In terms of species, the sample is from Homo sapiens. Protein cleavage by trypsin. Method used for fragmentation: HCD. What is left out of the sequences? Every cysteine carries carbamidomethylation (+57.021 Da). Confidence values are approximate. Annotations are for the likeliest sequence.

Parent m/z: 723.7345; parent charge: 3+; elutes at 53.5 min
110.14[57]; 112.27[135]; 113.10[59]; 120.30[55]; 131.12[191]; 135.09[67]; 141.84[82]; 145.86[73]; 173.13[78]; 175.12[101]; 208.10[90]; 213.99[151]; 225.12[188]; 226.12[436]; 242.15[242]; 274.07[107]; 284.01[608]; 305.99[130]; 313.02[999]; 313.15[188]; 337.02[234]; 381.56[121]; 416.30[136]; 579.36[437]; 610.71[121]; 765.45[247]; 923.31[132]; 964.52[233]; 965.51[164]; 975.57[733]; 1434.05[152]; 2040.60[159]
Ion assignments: 975.57 -> y7, 579.36 -> y4, 765.45 -> y5, 242.15 -> b2, 964.52 -> y16++, 225.12 -> b2-NH3, 313.15 -> int PQS, 416.30 -> y3, 175.12 -> y1
Match: IQPQSLQGDLNPLWYKLR 90%
Modifications: none | Molecular formula: C100H157N27O27 | Precursor error: +3.4 ppm | Backbone bonds with an ion: 6 of 17 | Protein: Protein kintoun (DNAAF2, Q9NVR5) | Position in protein: 543-560 | Protein's organism: Homo sapiens